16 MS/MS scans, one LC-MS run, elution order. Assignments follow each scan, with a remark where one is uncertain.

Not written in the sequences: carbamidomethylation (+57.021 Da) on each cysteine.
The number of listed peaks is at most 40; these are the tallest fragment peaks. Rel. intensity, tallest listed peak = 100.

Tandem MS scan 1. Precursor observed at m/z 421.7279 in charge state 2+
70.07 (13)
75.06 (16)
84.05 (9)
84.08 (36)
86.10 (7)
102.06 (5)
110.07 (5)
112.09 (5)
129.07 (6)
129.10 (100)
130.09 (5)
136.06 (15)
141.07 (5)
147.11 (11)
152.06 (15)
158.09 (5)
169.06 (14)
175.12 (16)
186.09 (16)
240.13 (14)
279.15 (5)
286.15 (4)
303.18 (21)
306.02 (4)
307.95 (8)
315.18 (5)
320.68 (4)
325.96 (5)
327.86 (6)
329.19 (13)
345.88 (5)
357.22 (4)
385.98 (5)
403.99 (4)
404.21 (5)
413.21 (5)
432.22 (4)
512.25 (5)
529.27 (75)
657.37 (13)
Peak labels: {"y1+ +R": 175.12, "y2+ +Q": 303.18, "y3+ +E": 432.22, "y4+ +P": 529.27, "y5+ +K": 657.37, "y5++": 329.19, "b2+ +GQ": 186.09, "y2-NH3+": 286.15, "y4-NH3+": 512.25, "y5-NH3++": 320.68, "b2-NH3+": 169.06, "a2+": 158.09, "precursor-NH3++": 413.21, "imm P": 70.07, "imm E-H2O": 84.05, "imm K-NH3": 84.08, "imm E": 102.06, "imm R-NH3": 112.09}
Proposed peptide: GQKPEQR (0.90)
Mods: none; Monoisotopic mass: 841.4406 Da; Explained intensity: 51%; Protein match: Histone H1.10 (H1-10, Q92522); Protein's organism: Homo sapiens

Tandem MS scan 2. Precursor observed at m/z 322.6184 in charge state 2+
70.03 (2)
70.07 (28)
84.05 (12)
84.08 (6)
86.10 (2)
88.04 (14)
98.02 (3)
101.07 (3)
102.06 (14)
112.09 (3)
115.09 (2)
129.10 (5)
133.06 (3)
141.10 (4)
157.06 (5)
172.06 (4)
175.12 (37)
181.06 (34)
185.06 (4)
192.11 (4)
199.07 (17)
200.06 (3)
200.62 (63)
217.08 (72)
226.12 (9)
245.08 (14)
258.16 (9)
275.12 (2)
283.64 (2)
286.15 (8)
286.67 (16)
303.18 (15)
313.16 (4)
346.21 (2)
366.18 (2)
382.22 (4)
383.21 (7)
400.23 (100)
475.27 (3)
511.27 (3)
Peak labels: no assignments
Proposed peptide: unassigned

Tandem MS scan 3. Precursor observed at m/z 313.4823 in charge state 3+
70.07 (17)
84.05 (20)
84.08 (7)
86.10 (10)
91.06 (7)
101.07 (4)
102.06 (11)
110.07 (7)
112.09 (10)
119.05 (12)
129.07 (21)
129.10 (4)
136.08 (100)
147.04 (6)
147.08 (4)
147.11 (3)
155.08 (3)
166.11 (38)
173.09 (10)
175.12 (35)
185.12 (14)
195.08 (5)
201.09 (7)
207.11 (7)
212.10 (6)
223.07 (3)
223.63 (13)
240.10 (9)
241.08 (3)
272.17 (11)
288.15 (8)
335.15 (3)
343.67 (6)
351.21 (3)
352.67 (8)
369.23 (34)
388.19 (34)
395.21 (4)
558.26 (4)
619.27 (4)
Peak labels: {"y1+ +R": 175.12, "y2++ +R": 166.11, "y3++ +D": 223.63, "y4++ +E": 288.15, "y5++ +E": 352.67, "y6++ +A": 388.19, "y4-NH3+": 558.26, "y5-H2O++": 343.67, "a2+": 207.11, "internal AE-CO": 173.09, "internal AE": 201.09, "imm E-H2O": 84.05, "imm E": 102.06, "imm R-NH3": 112.09, "imm Y": 136.08}
Proposed peptide: YAEEDRR (0.75) or YAEERDR (0.20)

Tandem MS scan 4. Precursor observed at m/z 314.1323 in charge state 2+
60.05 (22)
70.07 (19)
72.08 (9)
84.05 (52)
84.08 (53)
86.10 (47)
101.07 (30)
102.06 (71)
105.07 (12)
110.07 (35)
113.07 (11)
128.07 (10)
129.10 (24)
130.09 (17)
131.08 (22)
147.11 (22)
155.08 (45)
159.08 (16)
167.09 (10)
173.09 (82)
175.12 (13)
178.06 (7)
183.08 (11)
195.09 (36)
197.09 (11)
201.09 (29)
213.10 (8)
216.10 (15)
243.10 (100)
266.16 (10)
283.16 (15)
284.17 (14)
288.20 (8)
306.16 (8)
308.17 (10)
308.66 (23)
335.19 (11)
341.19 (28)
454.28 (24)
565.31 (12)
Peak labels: no assignments
Proposed peptide: unknown

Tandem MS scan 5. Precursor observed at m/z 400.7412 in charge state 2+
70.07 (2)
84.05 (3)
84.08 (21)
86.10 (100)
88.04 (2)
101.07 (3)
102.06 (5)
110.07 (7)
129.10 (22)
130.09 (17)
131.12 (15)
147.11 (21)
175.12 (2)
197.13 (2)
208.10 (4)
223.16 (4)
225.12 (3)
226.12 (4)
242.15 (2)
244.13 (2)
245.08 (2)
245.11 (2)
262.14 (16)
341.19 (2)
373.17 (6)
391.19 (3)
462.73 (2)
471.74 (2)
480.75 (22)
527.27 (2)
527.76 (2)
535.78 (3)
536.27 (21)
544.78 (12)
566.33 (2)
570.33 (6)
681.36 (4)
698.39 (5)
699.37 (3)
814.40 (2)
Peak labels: no assignments
Proposed peptide: unidentified

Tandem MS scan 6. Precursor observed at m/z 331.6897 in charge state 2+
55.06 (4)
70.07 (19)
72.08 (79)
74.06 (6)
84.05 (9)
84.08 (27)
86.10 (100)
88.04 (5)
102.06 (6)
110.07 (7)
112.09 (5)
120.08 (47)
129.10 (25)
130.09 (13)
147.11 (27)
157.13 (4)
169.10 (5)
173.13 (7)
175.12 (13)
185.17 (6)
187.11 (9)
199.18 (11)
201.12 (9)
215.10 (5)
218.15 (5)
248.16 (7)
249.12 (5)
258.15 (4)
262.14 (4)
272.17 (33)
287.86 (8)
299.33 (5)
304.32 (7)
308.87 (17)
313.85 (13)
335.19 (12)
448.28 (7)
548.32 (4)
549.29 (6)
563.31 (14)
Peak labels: no assignments
Proposed peptide: unassigned

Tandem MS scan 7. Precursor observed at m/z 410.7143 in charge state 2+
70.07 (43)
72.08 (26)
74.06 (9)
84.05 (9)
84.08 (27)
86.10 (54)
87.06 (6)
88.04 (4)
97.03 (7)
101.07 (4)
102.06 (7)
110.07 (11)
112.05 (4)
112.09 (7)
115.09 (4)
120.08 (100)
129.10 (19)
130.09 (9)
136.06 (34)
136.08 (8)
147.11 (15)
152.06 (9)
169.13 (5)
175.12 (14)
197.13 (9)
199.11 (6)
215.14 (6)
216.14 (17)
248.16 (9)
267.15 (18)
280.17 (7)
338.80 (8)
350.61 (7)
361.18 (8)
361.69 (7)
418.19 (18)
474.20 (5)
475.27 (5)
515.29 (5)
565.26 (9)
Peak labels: {"y1+ +K": 147.11, "y2+ +T": 248.16, "y6++": 361.18, "b2+ +VP": 197.13, "y1-H2O+": 129.10, "y1-NH3+": 130.09, "a2+": 169.13, "internal PFND": 474.20, "imm P": 70.07, "imm V": 72.08, "imm T": 74.06, "imm K-NH3": 84.08, "imm N": 87.06, "imm D": 88.04, "imm F": 120.08}
Proposed peptide: VPFNDTK (0.65) or another sequence or form (0.35)

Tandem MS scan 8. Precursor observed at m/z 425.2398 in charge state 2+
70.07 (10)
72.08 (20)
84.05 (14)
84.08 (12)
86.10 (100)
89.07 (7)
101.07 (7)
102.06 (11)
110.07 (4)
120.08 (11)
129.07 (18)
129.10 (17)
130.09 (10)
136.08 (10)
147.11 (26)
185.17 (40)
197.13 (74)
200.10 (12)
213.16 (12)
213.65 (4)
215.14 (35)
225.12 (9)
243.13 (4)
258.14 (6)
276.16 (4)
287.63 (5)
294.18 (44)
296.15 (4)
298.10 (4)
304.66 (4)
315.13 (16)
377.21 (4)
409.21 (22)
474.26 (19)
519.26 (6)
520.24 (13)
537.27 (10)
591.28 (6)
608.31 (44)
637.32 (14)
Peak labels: {"y1+ +K": 147.11, "y2+ +E": 276.16, "y3+ +T": 377.21, "y4+ +P": 474.26, "y5+ +Y": 637.32, "b2+ +IV": 213.16, "y1-H2O+": 129.10, "y1-NH3+": 130.09, "y2-H2O+": 258.14, "a2+": 185.17, "imm P": 70.07, "imm V": 72.08, "imm E-H2O": 84.05, "imm K-NH3": 84.08, "imm L/I": 86.10, "imm E": 102.06, "imm Y": 136.08}
Proposed peptide: IVYPTEK (0.90)
Mods: none; Monoisotopic mass: 848.4644 Da; Explained intensity: 48%; Protein match: LIM and SH3 domain protein 1 (LASP1, Q14847); Protein's organism: Homo sapiens

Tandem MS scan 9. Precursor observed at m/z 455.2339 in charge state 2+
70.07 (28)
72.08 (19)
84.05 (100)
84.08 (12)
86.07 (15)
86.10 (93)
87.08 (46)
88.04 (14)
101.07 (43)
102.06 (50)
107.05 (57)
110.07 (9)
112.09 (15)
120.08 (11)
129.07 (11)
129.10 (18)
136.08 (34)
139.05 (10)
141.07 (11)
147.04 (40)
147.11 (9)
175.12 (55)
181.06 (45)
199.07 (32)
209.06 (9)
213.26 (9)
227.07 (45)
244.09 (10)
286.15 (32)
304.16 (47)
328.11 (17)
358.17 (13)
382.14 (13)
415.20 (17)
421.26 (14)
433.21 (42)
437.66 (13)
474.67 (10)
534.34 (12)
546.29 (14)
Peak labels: no assignments
Proposed peptide: no peptide assigned

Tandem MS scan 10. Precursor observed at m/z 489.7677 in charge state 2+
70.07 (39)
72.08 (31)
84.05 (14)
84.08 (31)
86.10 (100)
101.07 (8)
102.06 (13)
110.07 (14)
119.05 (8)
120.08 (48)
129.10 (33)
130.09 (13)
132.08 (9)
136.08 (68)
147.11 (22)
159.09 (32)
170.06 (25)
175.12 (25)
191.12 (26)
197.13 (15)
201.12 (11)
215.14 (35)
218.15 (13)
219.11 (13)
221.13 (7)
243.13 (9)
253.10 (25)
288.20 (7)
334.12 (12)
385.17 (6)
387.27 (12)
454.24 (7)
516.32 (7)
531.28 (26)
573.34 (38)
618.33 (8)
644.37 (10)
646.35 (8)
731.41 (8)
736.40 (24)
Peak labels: {"y1+ +R": 175.12, "y2+ +I": 288.20, "y3+ +V": 387.27, "y4+ +E": 516.32, "y5+ +G": 573.34, "y6+ +Y": 736.40, "b2+ +EL": 243.13, "a1+": 102.06, "a2+": 215.14, "imm V": 72.08, "imm E-H2O": 84.05, "imm L/I": 86.10, "imm Y": 136.08}
Proposed peptide: ELYGEVIR (0.95)
Mods: none; Monoisotopic mass: 977.5182 Da; Explained intensity: 44%; Protein match: Phosphatidylinositol 3,4,5-trisphosphate 5-phosphatase 1 (INPP5D, Q92835); Protein's organism: Homo sapiens

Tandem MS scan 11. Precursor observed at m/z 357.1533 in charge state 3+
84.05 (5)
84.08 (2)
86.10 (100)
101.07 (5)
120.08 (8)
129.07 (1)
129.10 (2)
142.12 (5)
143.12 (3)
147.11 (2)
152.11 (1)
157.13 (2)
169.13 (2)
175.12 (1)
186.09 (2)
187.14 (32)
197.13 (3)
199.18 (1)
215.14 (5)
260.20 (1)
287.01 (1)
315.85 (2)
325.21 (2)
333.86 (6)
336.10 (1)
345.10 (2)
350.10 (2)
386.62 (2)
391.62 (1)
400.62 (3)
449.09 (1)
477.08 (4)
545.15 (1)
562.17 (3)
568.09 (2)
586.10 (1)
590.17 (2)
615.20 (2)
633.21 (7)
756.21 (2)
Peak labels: no assignments
Proposed peptide: no peptide assigned

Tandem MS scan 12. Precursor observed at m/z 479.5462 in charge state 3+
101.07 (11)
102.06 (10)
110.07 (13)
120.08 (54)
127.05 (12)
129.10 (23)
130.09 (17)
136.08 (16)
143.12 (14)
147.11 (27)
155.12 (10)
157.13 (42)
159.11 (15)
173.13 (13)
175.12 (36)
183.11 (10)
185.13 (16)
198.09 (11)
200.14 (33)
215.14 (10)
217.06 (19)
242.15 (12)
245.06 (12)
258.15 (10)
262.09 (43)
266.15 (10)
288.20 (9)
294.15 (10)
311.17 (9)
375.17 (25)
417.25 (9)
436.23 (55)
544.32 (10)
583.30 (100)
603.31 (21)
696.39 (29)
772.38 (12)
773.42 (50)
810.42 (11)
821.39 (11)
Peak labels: no assignments
Proposed peptide: unidentified
Seems to contain ions of: M[+15.9949]NIFGGFR (2+, m/z 479.24): y1+ 175.12, b2+ 262.09, b3+ 375.17, y4+ 436.23, y5+ 583.30, y6+ 696.39, y7+ 810.42

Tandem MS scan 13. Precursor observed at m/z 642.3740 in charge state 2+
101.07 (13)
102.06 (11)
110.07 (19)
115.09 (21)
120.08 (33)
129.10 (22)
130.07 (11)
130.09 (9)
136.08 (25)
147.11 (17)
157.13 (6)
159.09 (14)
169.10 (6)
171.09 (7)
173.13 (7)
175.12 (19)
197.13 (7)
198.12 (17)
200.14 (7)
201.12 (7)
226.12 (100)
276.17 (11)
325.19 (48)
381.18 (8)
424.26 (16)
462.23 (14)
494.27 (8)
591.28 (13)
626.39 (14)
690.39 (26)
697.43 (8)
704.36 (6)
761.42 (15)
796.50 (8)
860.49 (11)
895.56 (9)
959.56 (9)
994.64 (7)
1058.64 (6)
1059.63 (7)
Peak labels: no assignments
Proposed peptide: no confident match

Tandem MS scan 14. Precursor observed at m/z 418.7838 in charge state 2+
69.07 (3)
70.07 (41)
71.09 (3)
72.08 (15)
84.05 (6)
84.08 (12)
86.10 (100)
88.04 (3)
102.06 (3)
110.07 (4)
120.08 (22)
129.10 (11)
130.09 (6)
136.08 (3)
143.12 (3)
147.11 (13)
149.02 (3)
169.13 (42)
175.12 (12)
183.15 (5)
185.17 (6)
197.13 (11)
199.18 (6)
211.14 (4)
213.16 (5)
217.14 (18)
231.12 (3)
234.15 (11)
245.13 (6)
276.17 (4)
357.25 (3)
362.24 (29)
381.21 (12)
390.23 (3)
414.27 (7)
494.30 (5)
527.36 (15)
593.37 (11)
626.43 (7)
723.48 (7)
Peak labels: {"y1+ +K": 147.11, "y3+ +PL": 357.25, "y4+ +G": 414.27, "y5+ +I": 527.36, "y6+ +V": 626.43, "y7+ +P": 723.48, "y7++": 362.24, "b2+ +IP": 211.14, "y1-H2O+": 129.10, "y1-NH3+": 130.09, "a2+": 183.15, "internal PV-CO": 169.13, "internal VI-CO": 185.17, "internal PV": 197.13, "internal VI": 213.16, "imm P": 70.07, "imm V": 72.08, "imm K-NH3": 84.08, "imm L/I": 86.10}
Proposed peptide: IPVIGPLK (0.95)
Mods: none; Monoisotopic mass: 835.5531 Da; Explained intensity: 71%; Protein match: Lysosomal phospholipase A and acyltransferase (PLA2G15, Q8NCC3); Protein's organism: Homo sapiens

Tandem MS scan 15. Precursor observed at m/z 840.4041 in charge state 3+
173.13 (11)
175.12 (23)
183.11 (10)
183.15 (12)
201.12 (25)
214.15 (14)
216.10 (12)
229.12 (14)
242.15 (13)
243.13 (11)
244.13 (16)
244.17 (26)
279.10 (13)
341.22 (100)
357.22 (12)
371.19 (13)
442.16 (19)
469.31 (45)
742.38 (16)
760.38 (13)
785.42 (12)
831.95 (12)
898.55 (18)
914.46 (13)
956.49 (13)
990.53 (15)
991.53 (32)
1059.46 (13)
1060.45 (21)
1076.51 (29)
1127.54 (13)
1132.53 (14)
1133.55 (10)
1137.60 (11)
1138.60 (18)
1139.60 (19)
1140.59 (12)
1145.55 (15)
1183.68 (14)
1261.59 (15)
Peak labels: no assignments
Proposed peptide: not identified

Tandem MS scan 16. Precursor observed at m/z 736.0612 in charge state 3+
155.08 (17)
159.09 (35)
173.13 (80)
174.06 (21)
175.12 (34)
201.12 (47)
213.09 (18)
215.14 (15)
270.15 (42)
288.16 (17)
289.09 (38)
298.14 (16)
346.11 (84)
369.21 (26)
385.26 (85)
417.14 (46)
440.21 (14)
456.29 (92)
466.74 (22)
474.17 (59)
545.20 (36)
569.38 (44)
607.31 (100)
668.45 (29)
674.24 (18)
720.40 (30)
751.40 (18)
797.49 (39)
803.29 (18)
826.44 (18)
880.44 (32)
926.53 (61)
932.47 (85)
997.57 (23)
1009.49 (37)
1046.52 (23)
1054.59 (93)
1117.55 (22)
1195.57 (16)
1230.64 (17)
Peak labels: no assignments
Proposed peptide: none found

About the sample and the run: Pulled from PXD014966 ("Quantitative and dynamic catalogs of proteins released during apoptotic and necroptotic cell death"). This one is from Homo sapiens. The study maps proteins released by human myeloid cells undergoing TNF-induced apoptosis or necroptosis using label-free proteomics in time-course experiments. These runs are total proteomes of cells treated with vehicle, a caspase inhibitor, or TNF plus a SMAC mimetic for 1 to 7 hours. Sample conditions: time: 3 h; method: label-free. Digestion was done with trypsin. Dissociation method: HCD.